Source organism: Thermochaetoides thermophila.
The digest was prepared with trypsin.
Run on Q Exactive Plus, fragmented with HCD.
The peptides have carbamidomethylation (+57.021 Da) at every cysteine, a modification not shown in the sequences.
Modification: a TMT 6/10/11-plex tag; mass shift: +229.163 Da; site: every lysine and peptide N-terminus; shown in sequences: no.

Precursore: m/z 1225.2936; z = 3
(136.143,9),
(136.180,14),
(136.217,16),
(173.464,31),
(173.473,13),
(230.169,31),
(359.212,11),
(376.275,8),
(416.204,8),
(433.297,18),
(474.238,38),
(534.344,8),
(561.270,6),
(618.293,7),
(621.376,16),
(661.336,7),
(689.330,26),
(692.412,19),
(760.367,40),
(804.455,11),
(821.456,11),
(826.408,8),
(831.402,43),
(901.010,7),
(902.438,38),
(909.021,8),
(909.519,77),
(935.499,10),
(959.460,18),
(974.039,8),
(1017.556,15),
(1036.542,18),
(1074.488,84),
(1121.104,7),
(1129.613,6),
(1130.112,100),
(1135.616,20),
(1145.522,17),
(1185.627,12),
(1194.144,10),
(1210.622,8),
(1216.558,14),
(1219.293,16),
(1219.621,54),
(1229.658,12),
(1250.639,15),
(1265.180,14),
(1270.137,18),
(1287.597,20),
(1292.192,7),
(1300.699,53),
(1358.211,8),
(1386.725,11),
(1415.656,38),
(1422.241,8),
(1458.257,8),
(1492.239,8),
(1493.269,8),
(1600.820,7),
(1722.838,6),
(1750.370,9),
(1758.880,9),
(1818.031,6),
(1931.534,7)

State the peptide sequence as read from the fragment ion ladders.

The precursor m/z of 1225.2936 at charge 3+ translates to a neutral mass of 3672.859 Da.

y ions in order from the C-terminus, measured from water plus a proton (19.018):
y1 376.275: +357.257 = K(+229.16)
y2 433.297: +57.022 = G
y3 534.344: +101.047 = T
y4 621.376: +87.032 = S
y5 692.412: +71.036 = A
y6 821.456: +129.044 = E
y7 935.499: +114.043 = N
y8 1036.542: +101.043 = T
y9 1135.616: +99.074 = V
y10 1250.639: +115.023 = D
y 1818.031: +567.392 = a gap that this step does not resolve
Last y ion to whole peptide (MH+): 1855.84 = a gap that this step does not resolve

In the b series, reading runs from the N-terminus and begins at a proton (1.007):
b1 359.212: +358.205 = E with the terminal +229.16
b2 474.238: +115.026 = D
b3 561.270: +87.032 = S
b4 618.293: +57.023 = G
b5 689.330: +71.037 = A
b6 760.367: +71.037 = A
b7 831.402: +71.035 = A
b8 902.438: +71.036 = A
b9 959.460: +57.022 = G
b10 1074.488: +115.028 = a gap consistent with D
b11 1145.522: +71.034 = A
b12 1216.558: +71.036 = A
b13 1287.597: +71.039 = A
b14 1415.656: +128.059 = Q

b 1415.656 plus y 1818.031 differs from the neutral mass plus two protons by 441.19 = a gap that this step does not resolve

That gives EDSGAAAAG<115.028>AAAQ<441.19><567.392>DVTNEASTGK; these steps do not settle the rest.

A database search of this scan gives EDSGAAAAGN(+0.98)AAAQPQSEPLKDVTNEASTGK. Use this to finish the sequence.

The gap of 115.028 is N(+0.98), calculated 115.027.
The gap of 441.19 is PQSE, calculated 441.186.
The gap of 567.392 is PLK(+229.16), calculated 567.395.
Whole peptide: calculated 3672.869 Da, measured 3672.859.

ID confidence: 0.99
Fragment annotation: 376.275 -> y1 +K | 433.297 -> y2 +G | 534.344 -> y3 +T | 621.376 -> y4 +S | 692.412 -> y5 +A | 821.456 -> y6 +E | 935.499 -> y7 +N | 1036.542 -> y8 +T | 1135.616 -> y9 +V | 1250.639 -> y10 +D | 804.455 -> y11++ +K | 1818.031 -> y13 +PL | 909.519 -> y13++ | 974.039 -> y14++ +E | 1017.556 -> y15++ +S | 1130.112 -> y17++ +PQ | 1194.144 -> y18++ +Q | 1229.658 -> y19++ +A | 1265.180 -> y20++ +A | 1300.699 -> y21++ +A | 1358.211 -> y22++ +N(+0.98) | 1386.725 -> y23++ +G | 1422.241 -> y24++ +A | 1493.269 -> y26++ +AA | 1600.820 -> y29++ +SGA | 359.212 -> b1 +E | 474.238 -> b2 +D | 561.270 -> b3 +S | 618.293 -> b4 +G | 689.330 -> b5 +A | 760.367 -> b6 +A | 831.402 -> b7 +A | 902.438 -> b8 +A | 959.460 -> b9 +G | 1074.488 -> b10 +N(+0.98) | 1145.522 -> b11 +A | 1216.558 -> b12 +A | 1287.597 -> b13 +A | 1415.656 -> b14 +Q | 1270.137 -> b22++ | 901.010 -> y13-NH3++ | 1121.104 -> y17-H2O++ | 1185.627 -> y18-NH3++ | 1292.192 -> y21-NH3++ | 661.336 -> a5 | 1219.293 -> precursor-H2O+++ | 1219.621 -> precursor-NH3+++ | 230.169 -> cleaved tag